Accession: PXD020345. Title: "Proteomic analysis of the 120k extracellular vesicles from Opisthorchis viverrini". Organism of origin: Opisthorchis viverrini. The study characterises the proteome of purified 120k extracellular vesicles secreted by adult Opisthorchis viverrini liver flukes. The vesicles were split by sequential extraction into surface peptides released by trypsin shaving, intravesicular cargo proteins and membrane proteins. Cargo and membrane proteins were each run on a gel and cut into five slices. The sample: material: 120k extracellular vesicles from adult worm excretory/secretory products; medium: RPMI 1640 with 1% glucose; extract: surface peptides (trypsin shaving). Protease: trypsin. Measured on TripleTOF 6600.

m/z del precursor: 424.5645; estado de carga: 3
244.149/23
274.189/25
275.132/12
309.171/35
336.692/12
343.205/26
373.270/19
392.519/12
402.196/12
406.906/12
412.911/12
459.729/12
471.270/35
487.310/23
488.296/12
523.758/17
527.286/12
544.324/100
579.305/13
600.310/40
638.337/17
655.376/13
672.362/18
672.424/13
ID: SRVQEQGNVVR, probability 99%
Elemental formula: C51H90N20O18 | Bonds covered: 6 of 10 | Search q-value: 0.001 | Species: Opisthorchis viverrini | Measured neutral mass: 1270.672 Da | Order taken from the database: S1-V3, N8-V9, V10-R11
Annotated peaks:
  544.32 y5
  600.31 b5
  471.27 b4
  343.21 b3
  274.19 y2
  244.15 y4++
  336.69 y6++
  527.29 y5-NH3